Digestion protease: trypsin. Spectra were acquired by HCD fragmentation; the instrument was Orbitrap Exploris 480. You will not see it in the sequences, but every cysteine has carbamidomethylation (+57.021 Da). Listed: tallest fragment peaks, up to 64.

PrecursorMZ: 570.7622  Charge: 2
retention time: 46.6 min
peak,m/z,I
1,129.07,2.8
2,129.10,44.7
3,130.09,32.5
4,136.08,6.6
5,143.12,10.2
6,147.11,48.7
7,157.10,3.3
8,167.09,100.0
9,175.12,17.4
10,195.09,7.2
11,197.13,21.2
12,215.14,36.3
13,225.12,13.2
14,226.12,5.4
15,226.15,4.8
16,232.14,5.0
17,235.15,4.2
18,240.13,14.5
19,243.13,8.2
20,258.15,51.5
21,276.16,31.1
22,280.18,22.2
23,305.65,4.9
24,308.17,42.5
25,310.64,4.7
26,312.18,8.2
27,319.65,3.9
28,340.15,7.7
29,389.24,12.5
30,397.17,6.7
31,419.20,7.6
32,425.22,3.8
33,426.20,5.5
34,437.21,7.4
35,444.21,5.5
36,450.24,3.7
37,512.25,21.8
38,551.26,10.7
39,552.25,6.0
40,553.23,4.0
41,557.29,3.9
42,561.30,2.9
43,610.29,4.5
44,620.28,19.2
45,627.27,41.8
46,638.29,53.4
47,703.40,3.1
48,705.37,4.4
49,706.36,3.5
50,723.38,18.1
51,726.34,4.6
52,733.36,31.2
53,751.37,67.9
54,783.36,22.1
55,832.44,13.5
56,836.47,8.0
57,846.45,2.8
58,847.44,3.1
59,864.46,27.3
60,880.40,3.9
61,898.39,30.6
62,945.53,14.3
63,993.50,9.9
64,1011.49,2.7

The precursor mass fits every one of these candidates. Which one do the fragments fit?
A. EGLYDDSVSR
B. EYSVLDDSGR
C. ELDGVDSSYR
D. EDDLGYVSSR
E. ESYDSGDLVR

C
Ion matches (b and y): 2 for A, 3 for B, 8 for C, 2 for D and 2 for E.

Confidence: very high
Fragment annotation:
Imm-Y 136.08
y1 175.12
a2 215.14
b2-H2O 225.12
b2 243.13
b3-H2O 340.15
b4-H2O 397.17
y3 425.22
y4 512.25
y5 627.27
y6 726.34
y7 783.36
y8 898.39